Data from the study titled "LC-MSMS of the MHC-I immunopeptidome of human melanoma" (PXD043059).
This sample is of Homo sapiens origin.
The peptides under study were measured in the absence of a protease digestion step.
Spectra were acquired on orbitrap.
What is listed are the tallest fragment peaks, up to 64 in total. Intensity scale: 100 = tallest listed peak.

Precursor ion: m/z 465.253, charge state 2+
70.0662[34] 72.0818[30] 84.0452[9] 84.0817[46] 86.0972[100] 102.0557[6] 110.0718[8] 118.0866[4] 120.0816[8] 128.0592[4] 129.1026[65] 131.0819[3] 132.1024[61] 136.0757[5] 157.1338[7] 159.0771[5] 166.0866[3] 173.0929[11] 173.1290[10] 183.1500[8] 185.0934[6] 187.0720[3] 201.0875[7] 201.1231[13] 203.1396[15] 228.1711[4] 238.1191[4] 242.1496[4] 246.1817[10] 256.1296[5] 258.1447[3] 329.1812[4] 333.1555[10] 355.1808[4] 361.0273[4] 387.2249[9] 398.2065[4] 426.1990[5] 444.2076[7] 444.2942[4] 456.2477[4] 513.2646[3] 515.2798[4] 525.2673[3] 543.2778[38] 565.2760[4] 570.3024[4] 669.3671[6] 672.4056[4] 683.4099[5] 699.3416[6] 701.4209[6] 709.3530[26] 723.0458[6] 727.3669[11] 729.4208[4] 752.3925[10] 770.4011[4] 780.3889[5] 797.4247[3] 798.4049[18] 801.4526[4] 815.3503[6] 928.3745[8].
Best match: KEADVPSAI
How sure: confident, 99%
Next best: n/a
Mods: none
Calculated monoisotopic mass: 928.4866 Da
Backbone bonds with an ion: 6 of 8
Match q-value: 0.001
Protein: Protein FAM13B (FAM13B, Q9NYF5)
Location: 87-95
Species: Homo sapiens
Order not shown by the fragments: K1-E2, P6-S7
Annotated peaks: P immonium at 70.0662, V immonium at 72.0818, E-H2O immonium at 84.0452, K-NH3 immonium at 84.0817, L/I immonium at 86.0972, E immonium at 102.0557, SA-CO internal at 131.0819, y1 at 132.1024, SA internal at 159.0771, EA-CO internal at 173.0929, PS internal at 185.0934, AD internal at 187.0720, EA internal at 201.0875, y2 at 203.1396, PSA-H2O internal at 238.1191, PSA internal at 256.1296, b2 at 258.1447, b3 at 329.1812, b7-H2O²⁺ at 355.1808, y4 at 387.2249, b4-H2O at 426.1990, b4 at 444.2076, p-H2O²⁺ at 456.2477, a5 at 515.2798, b5-H2O at 525.2673, b5 at 543.2778, b7-H2O at 709.3530, b7 at 727.3669, a8 at 770.4011, b8-H2O at 780.3889, b8 at 798.4049